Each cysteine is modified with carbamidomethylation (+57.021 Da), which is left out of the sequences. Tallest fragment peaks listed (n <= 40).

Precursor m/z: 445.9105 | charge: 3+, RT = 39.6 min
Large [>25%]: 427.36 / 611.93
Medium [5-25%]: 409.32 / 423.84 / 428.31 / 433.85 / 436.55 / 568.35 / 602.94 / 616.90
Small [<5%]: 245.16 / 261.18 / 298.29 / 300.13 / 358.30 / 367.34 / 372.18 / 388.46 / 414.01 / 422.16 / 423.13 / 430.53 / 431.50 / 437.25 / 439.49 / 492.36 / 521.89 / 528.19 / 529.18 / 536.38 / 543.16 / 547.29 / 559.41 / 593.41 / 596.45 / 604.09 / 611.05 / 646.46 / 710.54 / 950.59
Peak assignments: 492.36 y4; 593.41 y5 +T; 427.36 y7++ +LF; 950.59 y8 +P; 568.35 y10++ +GK; 611.93 y11++ +S; 596.45 b6; 372.18 b7++ +F; 602.94 y11-H2O++
Call: ISGKPLFTSEEK
Estimated confidence: 99%
Calculated mass: 1334.7082 Da
Mass error: +1.1 ppm
Explained intensity: 59%
Bonds covered: 7 of 11
Source protein: Peptide methionine sulfoxide reductase MsrB (msrB, A6QGX4)
Taxon: Staphylococcus aureus
Observed mass: 1334.710 Da

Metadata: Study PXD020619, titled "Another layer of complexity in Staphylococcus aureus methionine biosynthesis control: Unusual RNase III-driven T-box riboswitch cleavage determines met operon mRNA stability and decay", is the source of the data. Derived from Staphylococcus aureus subsp. aureus str. Newman. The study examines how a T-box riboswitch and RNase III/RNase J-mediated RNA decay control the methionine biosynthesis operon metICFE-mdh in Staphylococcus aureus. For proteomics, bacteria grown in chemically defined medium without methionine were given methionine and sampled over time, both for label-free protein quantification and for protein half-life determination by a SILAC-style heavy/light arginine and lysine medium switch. The proteins were cleaved with trypsin. The technique used to fragment the peptides was CID. Expect fragment mass errors of up to 0.5 m/z.